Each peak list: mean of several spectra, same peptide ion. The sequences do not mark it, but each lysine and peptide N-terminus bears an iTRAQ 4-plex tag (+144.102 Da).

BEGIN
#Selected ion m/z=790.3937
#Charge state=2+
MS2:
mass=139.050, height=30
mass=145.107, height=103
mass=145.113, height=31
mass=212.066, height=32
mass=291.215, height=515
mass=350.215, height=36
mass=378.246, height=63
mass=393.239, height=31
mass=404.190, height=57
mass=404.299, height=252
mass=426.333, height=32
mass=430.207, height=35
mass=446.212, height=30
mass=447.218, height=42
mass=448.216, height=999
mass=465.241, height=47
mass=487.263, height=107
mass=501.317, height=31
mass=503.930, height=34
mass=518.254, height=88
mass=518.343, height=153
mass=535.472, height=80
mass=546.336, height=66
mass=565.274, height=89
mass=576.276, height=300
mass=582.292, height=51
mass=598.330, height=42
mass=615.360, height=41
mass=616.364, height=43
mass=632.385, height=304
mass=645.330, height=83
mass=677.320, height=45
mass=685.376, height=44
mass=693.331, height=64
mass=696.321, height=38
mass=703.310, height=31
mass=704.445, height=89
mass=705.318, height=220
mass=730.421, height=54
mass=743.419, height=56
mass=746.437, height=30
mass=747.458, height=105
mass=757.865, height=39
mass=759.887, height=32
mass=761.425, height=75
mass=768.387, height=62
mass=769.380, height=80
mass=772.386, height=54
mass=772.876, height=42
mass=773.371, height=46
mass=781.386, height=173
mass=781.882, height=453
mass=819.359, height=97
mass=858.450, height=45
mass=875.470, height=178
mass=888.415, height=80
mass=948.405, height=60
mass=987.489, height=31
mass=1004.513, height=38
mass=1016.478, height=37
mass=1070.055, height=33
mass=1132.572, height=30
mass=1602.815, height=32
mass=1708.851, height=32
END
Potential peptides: {"STDQENENNLK": "99%"}
Elemental formula: C58[13C]6H106N18[15N]2O26
Monoisotopic mass: 1578.7729 Da
Matched intensity: 66%
Bond coverage: 8 of 10
Interpreted peaks: b3 = 448.216, y1 = 291.215, p-NH3++ = 781.882, y4 = 632.385, b4 = 576.276, y2 = 404.299, b5 = 705.318, y6 = 875.470, p-H2O++ = 781.386, y3 = 518.343, intact tag = 145.107, b6 = 819.359, y5 = 761.425, b7 = 948.405, y5-H2O = 743.419, a5 = 677.320, y6-NH3 = 858.450, y4-NH3 = 615.360, y7 = 1004.513, b3-H2O = 430.207, y7-NH3 = 987.489, y3-NH3 = 501.317, y8 = 1132.572

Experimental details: The sample was prepared from Plasmodium falciparum. Fragmentation was carried out by HCD.